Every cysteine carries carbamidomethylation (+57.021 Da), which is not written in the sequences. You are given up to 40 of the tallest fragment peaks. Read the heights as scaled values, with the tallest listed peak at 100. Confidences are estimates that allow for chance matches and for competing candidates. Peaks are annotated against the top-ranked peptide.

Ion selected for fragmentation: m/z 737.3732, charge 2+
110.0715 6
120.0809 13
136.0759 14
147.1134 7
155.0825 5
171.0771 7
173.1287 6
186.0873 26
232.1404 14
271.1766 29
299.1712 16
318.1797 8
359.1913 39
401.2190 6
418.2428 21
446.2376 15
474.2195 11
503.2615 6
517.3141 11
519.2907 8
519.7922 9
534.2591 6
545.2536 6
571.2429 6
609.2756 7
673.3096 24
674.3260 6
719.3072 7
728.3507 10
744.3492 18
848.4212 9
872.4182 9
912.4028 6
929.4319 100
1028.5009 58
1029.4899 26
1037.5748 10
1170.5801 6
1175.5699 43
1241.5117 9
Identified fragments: 147.1134 = y1; 359.1913 = y3; 474.2195 = y4; 545.2536 = y5; 673.3096 = y7; 744.3492 = y8; 872.4182 = y9; 929.4319 = y10; 1028.5009 = y11; 1175.5699 = y12; 186.0873 = b3; 299.1712 = b4; 446.2376 = b5; 912.4028 = y10-NH3; 271.1766 = a4; 418.2428 = a5; 728.3507 = prec-H2O++; 318.1797 = int(GLF); 120.0809 = F immonium
Best match: GAGLFVGQAGAADPDK
Estimated probability: 0.99
Lower-ranked matches: none found
Mods: none
Calculated mass: 1472.7260 Da
Precursor error: +4.0 ppm
Matched intensity: 71%
Bonds covered: 11 of 15
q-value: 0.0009
From protein: Collagen alpha-1(XVIII) chain (Col18a1, A0A8I6GLR1)
Location: 657-672
Order not fixed by the main ion series: G1-G3, G10-A11, P14-D15

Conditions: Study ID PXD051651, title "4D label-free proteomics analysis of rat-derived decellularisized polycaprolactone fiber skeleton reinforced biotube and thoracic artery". The sample material stems from Rattus norvegicus. Sample conditions: material: decellularized polycaprolactone fiber reinforced biotube. The digestion used trypsin. The measurements used Orbitrap Fusion as the mass spectrometer and HCD for fragmentation.